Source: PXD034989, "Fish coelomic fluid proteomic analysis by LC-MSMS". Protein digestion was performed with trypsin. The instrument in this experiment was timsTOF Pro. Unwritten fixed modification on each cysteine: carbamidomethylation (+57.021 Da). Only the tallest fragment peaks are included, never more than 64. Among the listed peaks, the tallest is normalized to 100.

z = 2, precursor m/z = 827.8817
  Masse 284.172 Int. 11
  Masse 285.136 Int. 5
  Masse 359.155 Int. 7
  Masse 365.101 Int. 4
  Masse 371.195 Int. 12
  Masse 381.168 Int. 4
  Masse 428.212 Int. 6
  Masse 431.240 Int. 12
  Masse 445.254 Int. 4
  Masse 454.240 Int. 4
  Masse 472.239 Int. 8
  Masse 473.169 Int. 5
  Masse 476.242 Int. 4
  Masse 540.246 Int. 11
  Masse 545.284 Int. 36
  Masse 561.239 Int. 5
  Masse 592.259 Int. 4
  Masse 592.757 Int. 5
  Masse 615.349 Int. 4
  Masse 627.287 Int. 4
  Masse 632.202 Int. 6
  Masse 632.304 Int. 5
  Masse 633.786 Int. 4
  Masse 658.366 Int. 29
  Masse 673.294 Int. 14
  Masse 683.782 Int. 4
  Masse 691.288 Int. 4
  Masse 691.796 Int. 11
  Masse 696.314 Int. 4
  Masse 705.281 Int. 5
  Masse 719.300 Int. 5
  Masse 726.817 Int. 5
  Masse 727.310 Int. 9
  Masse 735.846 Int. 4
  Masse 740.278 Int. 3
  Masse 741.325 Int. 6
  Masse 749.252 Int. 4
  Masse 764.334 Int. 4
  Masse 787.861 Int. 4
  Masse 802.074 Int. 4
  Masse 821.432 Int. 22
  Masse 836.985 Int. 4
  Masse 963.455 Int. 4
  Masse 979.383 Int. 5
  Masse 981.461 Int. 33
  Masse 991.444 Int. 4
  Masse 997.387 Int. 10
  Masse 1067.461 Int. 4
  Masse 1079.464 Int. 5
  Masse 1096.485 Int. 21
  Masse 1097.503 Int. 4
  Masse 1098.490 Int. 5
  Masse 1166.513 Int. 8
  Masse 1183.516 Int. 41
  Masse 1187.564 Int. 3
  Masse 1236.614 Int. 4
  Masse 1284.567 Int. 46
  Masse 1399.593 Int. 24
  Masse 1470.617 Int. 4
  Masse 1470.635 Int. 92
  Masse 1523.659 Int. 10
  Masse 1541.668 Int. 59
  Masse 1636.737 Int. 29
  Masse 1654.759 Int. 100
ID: IAADTSDCYLNFHK (near certain)
PTMs: only the fixed ones
Elemental formula: C72H107N19O24S
Mass error: +1.9 ppm
Share of listed intensity explained: 76%
Cleavages seen: 12 of 13
Neutral mass: 1653.749 Da
Order taken from the database: H13-K14
Matched peaks:
284.172  y2
285.136  internal-FH
359.155  internal-AADT
371.195  b4
431.240  y3
472.239  b5
545.284  y4
592.259  y9++
592.757  y9++ 13C
633.786  y10-H2O++
658.366  y5
691.288  y11-H2O++
691.796  y11-NH3++
726.817  y12-H2O++
727.310  y12-NH3++
821.432  y6
979.383  b9-H2O
981.461  y7
997.387  b9
1079.464  y8-NH3
1096.485  y8
1183.516  y9
1284.567  y10
1399.593  y11
1470.635  y12
1523.659  y13-H2O
1541.668  y13
1654.759  precursor